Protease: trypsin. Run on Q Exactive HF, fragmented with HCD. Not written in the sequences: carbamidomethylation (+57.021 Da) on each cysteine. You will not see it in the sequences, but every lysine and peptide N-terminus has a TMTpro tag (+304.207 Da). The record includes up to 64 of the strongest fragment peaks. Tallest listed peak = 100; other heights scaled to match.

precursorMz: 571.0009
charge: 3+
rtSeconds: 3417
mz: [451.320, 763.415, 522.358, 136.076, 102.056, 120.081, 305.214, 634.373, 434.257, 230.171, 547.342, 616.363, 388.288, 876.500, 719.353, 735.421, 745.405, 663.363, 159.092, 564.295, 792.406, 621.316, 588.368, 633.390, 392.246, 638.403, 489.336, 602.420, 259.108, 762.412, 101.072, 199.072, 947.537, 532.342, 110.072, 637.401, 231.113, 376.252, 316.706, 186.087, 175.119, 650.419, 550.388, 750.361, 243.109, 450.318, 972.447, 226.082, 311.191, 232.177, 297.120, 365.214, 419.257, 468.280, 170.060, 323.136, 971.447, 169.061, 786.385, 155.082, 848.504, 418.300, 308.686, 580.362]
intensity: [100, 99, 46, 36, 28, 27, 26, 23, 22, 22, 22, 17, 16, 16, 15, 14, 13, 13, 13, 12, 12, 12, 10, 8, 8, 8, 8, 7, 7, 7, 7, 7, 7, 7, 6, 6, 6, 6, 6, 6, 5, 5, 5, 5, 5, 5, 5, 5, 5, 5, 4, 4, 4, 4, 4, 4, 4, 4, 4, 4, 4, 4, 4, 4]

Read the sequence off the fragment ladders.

For the precursor at m/z 571.0009 in charge state 3+, the neutral mass is 1709.981 Da.

From a start of water plus a proton (19.018), the y ions read from the C-terminal end:
y1 451.320: +432.302 = K(+304.21)
y2 522.358: +71.038 = A
y3 650.419: +128.061 = Q
From the last y ion up to MH+: 1060.57 = a gap that this step does not resolve

Here is the b series, read from the N-terminus and starting from a proton (1.007):
b1 434.257: +433.250 = E with the terminal +304.21
b2 547.342: +113.085 = L/I
b3 634.373: +87.031 = S
b4 763.415: +129.042 = E
b5 876.500: +113.085 = L/I
b6 947.537: +71.037 = A

Across the two ladders, b 947.537 to the complement of y 650.419: 114.04 = N

Matched to ELSEIANQAK, 1709.981 Da calc. The mass differences alone cannot distinguish L from I.

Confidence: 99%
Labelled peaks:
mz,ion
451.320,y1
522.358,y2
650.419,y3
434.257,b1
547.342,b2
634.373,b3
763.415,b4
876.500,b5
947.537,b6
633.390,y3-NH3
616.363,b3-H2O
745.405,b4-H2O
735.421,a4
848.504,a5
186.087,internal AN
243.109,internal NQ
101.072,immonium Q
102.056,immonium E
305.214,intact tag